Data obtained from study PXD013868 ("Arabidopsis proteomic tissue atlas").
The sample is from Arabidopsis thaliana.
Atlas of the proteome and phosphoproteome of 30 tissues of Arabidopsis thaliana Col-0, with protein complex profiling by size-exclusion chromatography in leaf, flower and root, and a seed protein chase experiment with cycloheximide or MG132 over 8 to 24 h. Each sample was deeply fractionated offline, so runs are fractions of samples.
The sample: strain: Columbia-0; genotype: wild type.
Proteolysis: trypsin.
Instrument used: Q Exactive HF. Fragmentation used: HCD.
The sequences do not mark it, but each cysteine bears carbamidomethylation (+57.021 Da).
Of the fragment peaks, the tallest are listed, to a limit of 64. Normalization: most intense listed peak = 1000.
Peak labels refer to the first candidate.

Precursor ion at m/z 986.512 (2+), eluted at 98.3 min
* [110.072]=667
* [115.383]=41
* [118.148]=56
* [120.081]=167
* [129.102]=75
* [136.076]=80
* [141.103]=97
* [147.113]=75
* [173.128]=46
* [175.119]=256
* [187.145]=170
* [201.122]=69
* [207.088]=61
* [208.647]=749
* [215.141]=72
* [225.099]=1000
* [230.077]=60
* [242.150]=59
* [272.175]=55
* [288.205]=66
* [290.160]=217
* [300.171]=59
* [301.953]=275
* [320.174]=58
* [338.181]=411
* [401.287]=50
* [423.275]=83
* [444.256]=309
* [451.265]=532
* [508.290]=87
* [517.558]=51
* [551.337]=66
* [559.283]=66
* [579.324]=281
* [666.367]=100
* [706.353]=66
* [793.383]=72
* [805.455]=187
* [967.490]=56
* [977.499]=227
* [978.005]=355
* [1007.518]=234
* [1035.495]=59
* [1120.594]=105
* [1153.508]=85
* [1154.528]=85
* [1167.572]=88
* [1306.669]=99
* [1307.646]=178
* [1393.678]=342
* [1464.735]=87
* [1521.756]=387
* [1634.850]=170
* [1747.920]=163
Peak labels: 175.119 [y1]; 288.205 [y2]; 401.287 [y3]; 805.455 [y6]; 1007.518 [y8]; 1120.594 [y9]; 1306.669 [y11]; 1393.678 [y12]; 1464.735 [y13]; 1521.756 [y14]; 1634.850 [y15]; 1747.920 [y16]; 225.099 [b2]; 338.181 [b3]; 451.265 [b4]; 508.290 [b5]; 579.324 [b6]; 666.367 [b7]; 1167.572 [b12]; 207.088 [b2-H2O]; 320.174 [b3-H2O]; 423.275 [a4]; 977.499 [precursor-H2O++]; 978.005 [precursor-NH3++]; 173.128 [internal-SL-CO]; 201.122 [internal-SL]; 242.150 [internal-LGA]; 110.072 [immonium H]; 120.081 [immonium F]
Rank 1: HSLLGASGEISDFQEILR
Match probability: 99%
Not ruled out: none
Modifications: none | Molecular formula: C86H138N24O29 | Calculated monoisotopic mass: 1971.0062 Da | Explained intensity: 67% | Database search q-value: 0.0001 | Precursor neutral mass: 1971.009 Da | Residues whose order the peaks leave open: H1-S2, G8-E9, S11-D12, F13-E15